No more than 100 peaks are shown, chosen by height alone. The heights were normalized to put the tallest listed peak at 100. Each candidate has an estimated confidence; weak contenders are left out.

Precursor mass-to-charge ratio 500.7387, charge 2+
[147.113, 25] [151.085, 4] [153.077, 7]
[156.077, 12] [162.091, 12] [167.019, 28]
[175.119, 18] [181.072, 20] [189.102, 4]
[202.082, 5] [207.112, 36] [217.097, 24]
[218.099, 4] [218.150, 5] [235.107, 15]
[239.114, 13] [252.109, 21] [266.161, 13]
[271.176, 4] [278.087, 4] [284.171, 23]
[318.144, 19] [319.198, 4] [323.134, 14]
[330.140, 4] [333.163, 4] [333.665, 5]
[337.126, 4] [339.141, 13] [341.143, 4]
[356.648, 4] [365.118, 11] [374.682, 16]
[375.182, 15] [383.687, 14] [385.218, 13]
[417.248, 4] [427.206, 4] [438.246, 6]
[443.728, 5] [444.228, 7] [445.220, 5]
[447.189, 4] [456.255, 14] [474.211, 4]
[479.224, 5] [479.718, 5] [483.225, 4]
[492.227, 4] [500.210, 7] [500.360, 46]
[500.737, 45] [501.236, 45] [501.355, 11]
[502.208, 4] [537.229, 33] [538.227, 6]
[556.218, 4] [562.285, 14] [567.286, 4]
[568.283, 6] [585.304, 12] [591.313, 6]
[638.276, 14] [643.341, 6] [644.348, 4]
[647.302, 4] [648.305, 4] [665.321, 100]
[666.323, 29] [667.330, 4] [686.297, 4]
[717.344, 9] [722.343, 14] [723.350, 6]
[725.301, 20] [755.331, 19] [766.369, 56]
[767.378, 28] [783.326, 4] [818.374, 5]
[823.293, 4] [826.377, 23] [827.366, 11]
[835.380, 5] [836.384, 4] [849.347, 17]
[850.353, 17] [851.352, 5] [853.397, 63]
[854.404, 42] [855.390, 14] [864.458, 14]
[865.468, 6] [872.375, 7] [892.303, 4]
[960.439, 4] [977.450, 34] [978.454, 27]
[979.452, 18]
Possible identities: {"FSTPEQAAK with a sodium ion in place of a proton (+21.982 Da); the site is not settled": "90%"}
Observed mass: 999.463 Da
Assignments:
147.113	y1 +K
218.150	y2 +A
417.248	y4 +QA
665.321	y6 +PE(+21.98)
333.163	y6^2
766.369	y7 +T
383.687	y7^2
853.397	y8 +S
427.206	y8^2
235.107	b2 +FS
783.326	b7
271.176	y3-H2O
374.682	y7-H2O^2
217.097	b2-H2O
318.144	b3-H2O
207.112	a2
755.331	a7
492.227	p-NH3^2
500.737	p^2
218.099	b2-H2O isotope
375.182	y7-H2O^2 isotope
501.236	p^2 isotope
666.323	y6 isotope
667.330	y6 2nd isotope
767.378	y7 isotope
854.404	y8 isotope

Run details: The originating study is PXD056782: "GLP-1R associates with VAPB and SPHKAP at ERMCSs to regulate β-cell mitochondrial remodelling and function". The biological source of the sample is Rattus norvegicus. Sample details: material: beta cell line (insulinoma cells); extract: anti-FLAG co-immunoprecipitate, on-bead tryptic digest. Digested with trypsin. Run on Q Exactive, fragmented with HCD.